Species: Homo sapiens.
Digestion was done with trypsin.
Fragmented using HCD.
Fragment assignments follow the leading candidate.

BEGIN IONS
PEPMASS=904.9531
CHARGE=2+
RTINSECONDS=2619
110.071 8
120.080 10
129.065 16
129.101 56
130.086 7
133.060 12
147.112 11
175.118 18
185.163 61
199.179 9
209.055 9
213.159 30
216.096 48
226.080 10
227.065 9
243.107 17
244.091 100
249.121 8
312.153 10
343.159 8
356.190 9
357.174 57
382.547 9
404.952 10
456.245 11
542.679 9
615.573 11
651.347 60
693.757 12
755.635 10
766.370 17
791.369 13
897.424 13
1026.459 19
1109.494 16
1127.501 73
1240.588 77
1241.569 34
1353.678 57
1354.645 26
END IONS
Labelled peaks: 147.112 is y1, 651.347 is y6, 766.370 is y7, 897.424 is y8, 1026.459 is y9, 1127.501 is y10, 1240.588 is y11, 1353.678 is y12, 213.159 is b2, 456.245 is b4, 129.101 is y1-H2O, 130.086 is y1-NH3, 1109.494 is y10-H2O, 185.163 is a2, 216.096 is int. N[Deamidated]Q-CO, 244.091 is int. N[Deamidated]Q, 357.174 is int. IN[Deamidated]Q
Rank 1: VIN[Deamidated]QILTEMDGMSTKK
Est. probability: 0.50
Next best: VINQ[Deamidated]ILTEMDGMSTKK (0.50)
These differ only in where the modification sits.